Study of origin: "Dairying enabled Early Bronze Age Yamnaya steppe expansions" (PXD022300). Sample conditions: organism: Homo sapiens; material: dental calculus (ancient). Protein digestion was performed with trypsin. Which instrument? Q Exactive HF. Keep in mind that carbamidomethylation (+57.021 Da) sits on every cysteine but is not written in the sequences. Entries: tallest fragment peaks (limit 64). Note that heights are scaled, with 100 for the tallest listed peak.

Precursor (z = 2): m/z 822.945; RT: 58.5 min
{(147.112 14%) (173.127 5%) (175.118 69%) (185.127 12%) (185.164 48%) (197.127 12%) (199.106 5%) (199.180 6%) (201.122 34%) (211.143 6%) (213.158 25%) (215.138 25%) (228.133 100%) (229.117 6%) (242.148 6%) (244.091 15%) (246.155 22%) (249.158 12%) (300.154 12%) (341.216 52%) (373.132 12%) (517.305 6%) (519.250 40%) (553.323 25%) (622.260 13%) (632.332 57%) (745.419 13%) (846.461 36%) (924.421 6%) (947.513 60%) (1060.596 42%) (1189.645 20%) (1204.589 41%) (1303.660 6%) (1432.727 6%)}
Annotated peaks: {"y1 +R": 175.118, "y5": 519.250, "y6 +L": 632.332, "y7 +I": 745.419, "y8 +T": 846.461, "y9 +T": 947.513, "y10 +L": 1060.596, "y11 +E": 1189.645, "y13 +NE": 1432.727, "b2 +IV": 213.158, "a2": 185.164, "int. LT-H2O": 197.127, "int. LT": 215.138, "int. LGG": 228.133, "int. NE": 244.091, "int. ILGG": 341.216, "int. NEE": 373.132}
Proposed sequence: IVNEELTTILGGETR 0.99
Modifications: none
Monoisotopic mass: 1643.8730 Da
Intensity explained: 73%
Bonds covered: 9 of 14
Residues the ladder does not order: I1-V2, N3-E4, G11-T14